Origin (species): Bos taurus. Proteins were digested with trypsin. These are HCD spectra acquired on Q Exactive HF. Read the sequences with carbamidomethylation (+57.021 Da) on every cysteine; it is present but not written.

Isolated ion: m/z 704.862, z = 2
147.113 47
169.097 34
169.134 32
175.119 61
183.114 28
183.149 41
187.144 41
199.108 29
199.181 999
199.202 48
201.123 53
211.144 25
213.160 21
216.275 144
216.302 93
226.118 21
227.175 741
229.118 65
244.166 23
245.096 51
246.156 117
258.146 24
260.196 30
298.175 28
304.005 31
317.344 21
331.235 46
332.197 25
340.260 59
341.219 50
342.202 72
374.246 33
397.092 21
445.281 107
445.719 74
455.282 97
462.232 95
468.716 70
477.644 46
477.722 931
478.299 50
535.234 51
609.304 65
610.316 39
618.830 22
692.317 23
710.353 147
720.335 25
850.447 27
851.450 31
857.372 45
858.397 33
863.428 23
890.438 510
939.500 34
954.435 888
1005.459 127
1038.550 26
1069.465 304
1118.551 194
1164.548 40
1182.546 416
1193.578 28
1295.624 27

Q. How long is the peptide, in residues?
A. Number of residues: 12.

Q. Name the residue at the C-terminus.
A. Arginine, written R.

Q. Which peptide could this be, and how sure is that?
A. IILDPM[Oxidation]TFSEAR 99%

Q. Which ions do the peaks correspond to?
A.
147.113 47 ?
169.097 34 ?
169.134 32 ?
175.119 61 y1
183.114 28 ?
183.149 41 ?
187.144 41 ?
199.108 29 ?
199.181 999 a2
199.202 48 ?
201.123 53 int. LD-CO
211.144 25 ?
213.160 21 ?
216.275 144 ?
216.302 93 ?
226.118 21 ?
227.175 741 b2
229.118 65 int. LD
244.166 23 ?
245.096 51 int. PM[Oxidation]
246.156 117 y2
258.146 24 ?
260.196 30 ?
298.175 28 ?
304.005 31 ?
317.344 21 ?
331.235 46 ?
332.197 25 ?
340.260 59 b3
341.219 50 ?
342.202 72 int. ILD
374.246 33 ?
397.092 21 ?
445.281 107 ?
445.719 74 y8-CH4SO++
455.282 97 b4
462.232 95 y4
468.716 70 y8-H2O++
477.644 46 ?
477.722 931 y8++
478.299 50 ?
535.234 51 y9++
609.304 65 y5
610.316 39 ?
618.830 22 ?
692.317 23 ?
710.353 147 y6
720.335 25 ?
850.447 27 ?
851.450 31 ?
857.372 45 ?
858.397 33 ?
863.428 23 ?
890.438 510 y8-CH4SO
939.500 34 ?
954.435 888 y8
1005.459 127 y9-CH4SO
1038.550 26 ?
1069.465 304 y9
1118.551 194 y10-CH4SO
1164.548 40 y10-H2O
1182.546 416 y10
1193.578 28 ?
1295.624 27 y11

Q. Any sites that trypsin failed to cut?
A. Zero missed sites.

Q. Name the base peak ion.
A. What appears at m/z 199.181 is a2, namely the first 2 residues (II), charge 1+, minus CO.

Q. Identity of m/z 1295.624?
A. It is y11 at m/z 1295.624: the last 11 residues (ILDPMTFSEAR), charge 1+.

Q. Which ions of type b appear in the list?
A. b2, b3 and b4.